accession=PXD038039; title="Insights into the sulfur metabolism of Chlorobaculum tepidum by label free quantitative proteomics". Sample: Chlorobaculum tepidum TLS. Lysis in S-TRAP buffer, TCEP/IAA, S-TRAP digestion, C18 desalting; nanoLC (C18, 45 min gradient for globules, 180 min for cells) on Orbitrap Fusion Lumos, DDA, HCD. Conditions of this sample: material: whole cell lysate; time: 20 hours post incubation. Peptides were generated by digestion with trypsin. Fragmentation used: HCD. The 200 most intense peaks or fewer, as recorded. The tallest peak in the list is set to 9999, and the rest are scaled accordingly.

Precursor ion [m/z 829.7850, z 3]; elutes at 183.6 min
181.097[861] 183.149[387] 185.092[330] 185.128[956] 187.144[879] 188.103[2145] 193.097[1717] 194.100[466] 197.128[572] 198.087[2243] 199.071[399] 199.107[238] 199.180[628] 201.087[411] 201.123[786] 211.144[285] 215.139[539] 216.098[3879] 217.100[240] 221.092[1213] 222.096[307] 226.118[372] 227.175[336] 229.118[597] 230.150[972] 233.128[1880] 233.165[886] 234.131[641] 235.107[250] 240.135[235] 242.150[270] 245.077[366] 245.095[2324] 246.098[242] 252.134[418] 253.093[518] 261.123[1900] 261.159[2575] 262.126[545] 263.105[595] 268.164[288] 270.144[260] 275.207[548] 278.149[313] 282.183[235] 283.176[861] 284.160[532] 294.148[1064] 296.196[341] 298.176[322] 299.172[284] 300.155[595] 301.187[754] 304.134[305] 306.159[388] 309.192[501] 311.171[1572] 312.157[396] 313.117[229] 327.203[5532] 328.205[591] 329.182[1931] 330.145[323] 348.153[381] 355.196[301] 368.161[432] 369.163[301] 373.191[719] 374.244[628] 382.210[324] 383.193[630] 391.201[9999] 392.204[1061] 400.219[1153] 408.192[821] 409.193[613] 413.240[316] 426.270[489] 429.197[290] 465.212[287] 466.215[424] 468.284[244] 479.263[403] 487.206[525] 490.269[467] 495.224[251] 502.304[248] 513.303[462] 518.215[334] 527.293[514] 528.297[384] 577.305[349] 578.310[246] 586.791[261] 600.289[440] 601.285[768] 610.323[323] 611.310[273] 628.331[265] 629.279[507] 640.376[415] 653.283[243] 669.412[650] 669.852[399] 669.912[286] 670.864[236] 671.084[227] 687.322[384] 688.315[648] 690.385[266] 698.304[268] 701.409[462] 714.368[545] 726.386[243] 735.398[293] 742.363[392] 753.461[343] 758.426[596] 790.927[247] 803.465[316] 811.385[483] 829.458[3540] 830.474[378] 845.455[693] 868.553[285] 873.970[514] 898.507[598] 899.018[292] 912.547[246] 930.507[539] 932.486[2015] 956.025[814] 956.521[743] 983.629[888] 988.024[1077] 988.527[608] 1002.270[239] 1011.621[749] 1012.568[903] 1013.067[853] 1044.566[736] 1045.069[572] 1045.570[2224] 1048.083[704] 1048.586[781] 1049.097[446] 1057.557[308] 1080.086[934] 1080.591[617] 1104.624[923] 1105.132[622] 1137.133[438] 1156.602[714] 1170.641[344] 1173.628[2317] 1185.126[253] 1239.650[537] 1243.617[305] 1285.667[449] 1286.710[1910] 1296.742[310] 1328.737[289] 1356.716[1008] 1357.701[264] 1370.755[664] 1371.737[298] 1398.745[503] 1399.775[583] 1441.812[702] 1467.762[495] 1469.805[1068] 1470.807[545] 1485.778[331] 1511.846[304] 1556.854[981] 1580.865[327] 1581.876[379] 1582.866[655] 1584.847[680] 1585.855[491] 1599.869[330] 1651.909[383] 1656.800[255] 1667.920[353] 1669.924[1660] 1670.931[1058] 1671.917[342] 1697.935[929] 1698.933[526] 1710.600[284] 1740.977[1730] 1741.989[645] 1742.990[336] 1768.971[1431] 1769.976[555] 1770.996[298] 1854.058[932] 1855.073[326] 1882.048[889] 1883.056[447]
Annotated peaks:
188.103 → a2
198.087 → b2-H2O
199.071 → b2-NH3
216.098 → b2
217.100 → b2 isotope
230.150 → y2-CH4SO
284.160 → internal SVP
294.148 → y2
300.155 → internal ALD
301.187 → a3
311.171 → b3-H2O
312.157 → b3-NH3
327.203 → y3-CH4SO
328.205 → y3-CH4SO isotope
329.182 → b3
373.191 → y3-H2O
382.210 → b4-H2O
383.193 → b4-NH3
391.201 → y3
392.204 → y3 isotope
400.219 → b4
413.240 → internal LALD
426.270 → y4-CH4SO
490.269 → y4
513.303 → b5
577.305 → y5
578.310 → y5 isotope
610.323 → b6-H2O
628.331 → b6
669.412 → y12-CH4SO^2+
669.912 → y12-CH4SO^2+ isotope
690.385 → y6
701.409 → y12^2+
803.465 → y7
873.970 → y15^2+
898.507 → y16-CH4SO^2+
930.507 → y16^2+
956.025 → b17^2+
956.521 → b17^2+ isotope
988.024 → y17^2+
988.527 → y17^2+ isotope
1012.568 → y18-CH4SO^2+
1013.067 → y18-CH4SO^2+ isotope
1044.566 → y18^2+
1045.069 → y18^2+ isotope
1048.083 → y19-CH4SO^2+
1048.586 → y19-CH4SO^2+ isotope
1049.097 → y19-CH4SO^2+ 2nd isotope
1080.086 → y19^2+
1080.591 → y19^2+ isotope
1581.876 → y14-CH4SO
1582.866 → y14-CH4SO isotope
Sequence: NTLALDLTEDVRETLLLSVPM[Oxidation]K
Conf.: 99%
Modified residues: oxidation on M21 | Calculated monoisotopic mass: 2486.3302 Da | Mass error: +1.2 ppm | Explained intensity: 37% | Cleavages seen: 13 of 21 | Taxon: Chlorobaculum tepidum | Precursor neutral mass: 2486.333 Da
Apparently also in the isolation window: FLIIQLSSPLLEMR, charge 2, m/z 830.48; its peaks: b2 261.159, y2 306.159, b3 374.244, y6 758.426, y7 845.455, y8 932.486, y9 1045.570, y10 1173.628, y11 1286.710